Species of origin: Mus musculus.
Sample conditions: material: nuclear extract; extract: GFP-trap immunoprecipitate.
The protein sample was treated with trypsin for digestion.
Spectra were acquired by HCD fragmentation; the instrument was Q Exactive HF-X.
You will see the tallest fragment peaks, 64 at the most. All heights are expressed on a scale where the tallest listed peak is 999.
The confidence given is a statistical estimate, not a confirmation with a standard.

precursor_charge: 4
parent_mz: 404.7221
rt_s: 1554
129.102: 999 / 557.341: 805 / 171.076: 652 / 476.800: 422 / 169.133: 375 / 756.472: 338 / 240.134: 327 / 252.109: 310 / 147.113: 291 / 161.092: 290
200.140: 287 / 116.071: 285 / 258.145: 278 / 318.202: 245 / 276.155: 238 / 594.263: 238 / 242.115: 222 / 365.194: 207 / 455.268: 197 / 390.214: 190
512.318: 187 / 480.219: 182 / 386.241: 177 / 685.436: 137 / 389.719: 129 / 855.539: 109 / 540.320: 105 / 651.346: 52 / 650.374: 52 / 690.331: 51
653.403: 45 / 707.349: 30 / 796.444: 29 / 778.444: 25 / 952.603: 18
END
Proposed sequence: HNLDNLLQQHKQK
Reliability: high, 99%
Formula: C69H114N24O21; Mass error: +0.2 ppm; Matched intensity: 38%; Protein's organism: Mus musculus; Neutral mass: 1614.859 Da; Stretches of unproven order: H1-N2, H10-Q12
Ions assigned:
129.102 y1-H2O
147.113 y1
252.109 b2
258.145 y2-NH3
365.194 b3
386.241 y3-NH3
390.214 y6-NH3++
455.268 y7++
480.219 b4
540.320 y4
594.263 b5
707.349 b6
796.444 y6
Probably mixed in: STAPVAKPLATR/3 at m/z 404.58, with y5 557.341, y6 685.436, y7 756.472, y8 855.539